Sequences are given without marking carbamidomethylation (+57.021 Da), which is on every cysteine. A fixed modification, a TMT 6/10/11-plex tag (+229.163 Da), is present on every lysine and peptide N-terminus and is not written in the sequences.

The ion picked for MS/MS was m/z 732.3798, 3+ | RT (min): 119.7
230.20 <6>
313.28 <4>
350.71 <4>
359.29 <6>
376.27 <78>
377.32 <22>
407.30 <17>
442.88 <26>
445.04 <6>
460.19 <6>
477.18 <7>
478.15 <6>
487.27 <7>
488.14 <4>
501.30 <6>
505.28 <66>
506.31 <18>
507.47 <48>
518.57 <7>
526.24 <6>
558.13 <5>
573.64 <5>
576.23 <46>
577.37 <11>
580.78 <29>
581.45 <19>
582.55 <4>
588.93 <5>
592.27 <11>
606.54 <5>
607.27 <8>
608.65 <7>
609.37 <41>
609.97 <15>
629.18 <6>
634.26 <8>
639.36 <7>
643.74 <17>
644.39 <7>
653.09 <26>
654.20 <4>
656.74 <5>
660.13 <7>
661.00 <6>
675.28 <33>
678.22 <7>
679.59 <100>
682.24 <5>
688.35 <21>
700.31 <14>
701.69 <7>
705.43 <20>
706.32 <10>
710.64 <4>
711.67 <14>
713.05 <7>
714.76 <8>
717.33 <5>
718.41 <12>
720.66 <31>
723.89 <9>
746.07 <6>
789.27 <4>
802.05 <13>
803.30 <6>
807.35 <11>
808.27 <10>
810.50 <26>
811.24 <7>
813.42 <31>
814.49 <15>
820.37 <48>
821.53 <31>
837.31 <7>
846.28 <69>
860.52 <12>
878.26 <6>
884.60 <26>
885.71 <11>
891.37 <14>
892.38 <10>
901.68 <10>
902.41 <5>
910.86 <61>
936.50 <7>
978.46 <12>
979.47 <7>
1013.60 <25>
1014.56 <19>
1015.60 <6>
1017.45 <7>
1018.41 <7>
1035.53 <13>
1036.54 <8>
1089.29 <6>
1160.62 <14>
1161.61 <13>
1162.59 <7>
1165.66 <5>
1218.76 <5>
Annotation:
376.27,y1
505.28,y2
576.23,y3
705.43,y4
820.37,y5
891.37,y6
978.46,y7
1035.53,y8
592.27,y9(2+)
501.30,b3
700.31,b5
813.42,b6
884.60,b7
442.88,b7(2+)
1013.60,b8
507.47,b8(2+)
1160.62,b9
580.78,b9(2+)
609.37,b10(2+)
653.09,b11(2+)
810.50,b14(2+)
846.28,b15(2+)
910.86,b16(2+)
487.27,y2-18
1017.45,y8-18
679.59,b12-18(2+)
688.35,b12(2+) or y4-17
377.32,y1 isotope
506.31,y2 isotope
577.37,y3 isotope
706.32,y4 isotope
814.49,b6 isotope
821.53,y5 isotope
885.71,b7 isotope
979.47,y7 isotope
1014.56,b8 isotope
1036.54,y8 isotope
1161.61,b9 isotope
Candidate peptides:
- N[Deamidated]GVQALAEFGSADEAEK [0.90]
PTMs: deamidation on N1
Theoretical neutral mass: 2194.1159 Da
Precursor error: +0.7 ppm
Matched intensity: 67%
Cleavages seen: 13 of 16
Protein: Heterogeneous nuclear ribonucleoprotein L (PAPYR_4141, A0ABQ8UKL2)
Position in protein: 157-173
Organism: Paratrimastix pyriformis
Residues the ladder does not order: N1-V3, Q4-A5

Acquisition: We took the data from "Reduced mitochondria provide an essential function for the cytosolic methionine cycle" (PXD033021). The origin of the sample is Paratrimastix pyriformis. Sample conditions: material: cells; tmt channels: differential centrifugation subcellular fractions (LOPIT). Digestion protease: trypsin. The mass spectrometer used was Orbitrap Fusion, with CID as the fragmentation method. The fragment scans are low resolution (about ±0.5 m/z).